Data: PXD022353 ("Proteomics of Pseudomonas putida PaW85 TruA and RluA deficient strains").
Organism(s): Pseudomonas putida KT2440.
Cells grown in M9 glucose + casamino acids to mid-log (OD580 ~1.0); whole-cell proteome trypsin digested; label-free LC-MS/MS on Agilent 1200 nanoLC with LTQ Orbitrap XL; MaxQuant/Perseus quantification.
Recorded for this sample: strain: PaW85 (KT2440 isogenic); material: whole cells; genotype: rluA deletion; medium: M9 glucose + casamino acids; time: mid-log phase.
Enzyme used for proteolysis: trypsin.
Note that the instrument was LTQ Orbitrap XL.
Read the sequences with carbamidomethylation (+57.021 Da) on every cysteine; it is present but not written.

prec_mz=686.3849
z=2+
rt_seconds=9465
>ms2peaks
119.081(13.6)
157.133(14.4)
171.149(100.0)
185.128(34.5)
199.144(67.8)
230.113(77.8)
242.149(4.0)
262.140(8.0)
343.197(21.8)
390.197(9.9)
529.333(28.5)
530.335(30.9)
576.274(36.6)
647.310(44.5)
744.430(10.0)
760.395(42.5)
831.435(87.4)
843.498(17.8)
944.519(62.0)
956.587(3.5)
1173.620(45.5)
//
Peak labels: 262.140 -> y2; 390.197 -> y3; 576.274 -> y4; 647.310 -> y5; 760.395 -> y6; 831.435 -> y7; 944.519 -> y8; 1173.620 -> y10; 199.144 -> b2; 171.149 -> a2; 157.133 -> LA-CO internal; 185.128 -> LA internal; 230.113 -> TQ internal; 242.149 -> QL internal; 343.197 -> TQL internal
Ranking:
* VVTQLALAWQDK 99%
Modified residues: none
Precursor mass error: -0.4 ppm
Bonds covered: 8 of 11
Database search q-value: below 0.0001
Protein's organism: Pseudomonas putida
Measured neutral mass: 1370.755 Da